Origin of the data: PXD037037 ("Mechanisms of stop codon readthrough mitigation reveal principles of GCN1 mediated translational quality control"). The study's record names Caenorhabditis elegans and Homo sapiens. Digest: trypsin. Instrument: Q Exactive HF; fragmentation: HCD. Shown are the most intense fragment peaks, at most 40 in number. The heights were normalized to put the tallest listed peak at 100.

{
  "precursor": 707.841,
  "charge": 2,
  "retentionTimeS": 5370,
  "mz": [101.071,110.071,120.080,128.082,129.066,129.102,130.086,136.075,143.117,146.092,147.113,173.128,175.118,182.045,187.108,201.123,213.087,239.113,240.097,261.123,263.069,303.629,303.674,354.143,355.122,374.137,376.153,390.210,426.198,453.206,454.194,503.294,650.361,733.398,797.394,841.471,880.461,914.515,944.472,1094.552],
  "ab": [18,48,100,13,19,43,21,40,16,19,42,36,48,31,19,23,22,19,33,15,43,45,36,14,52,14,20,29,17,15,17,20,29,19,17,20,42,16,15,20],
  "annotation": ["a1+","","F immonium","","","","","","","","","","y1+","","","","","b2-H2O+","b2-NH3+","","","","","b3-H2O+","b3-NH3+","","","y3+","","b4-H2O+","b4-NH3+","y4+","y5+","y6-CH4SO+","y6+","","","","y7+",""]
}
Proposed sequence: QQDVFM[+15.9949]FLTNR
Confidence in the match: confident
Mods: oxidation on M6
Formula: C62H95N17O19S
Monoisotopic mass: 1413.6711 Da
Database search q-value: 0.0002
From protein: Procollagen-lysine,2-oxoglutarate 5-dioxygenase 1 (PLOD1, Q02809)
Organism: Homo sapiens
Order not shown by the fragments: Q1-V4, T9-N10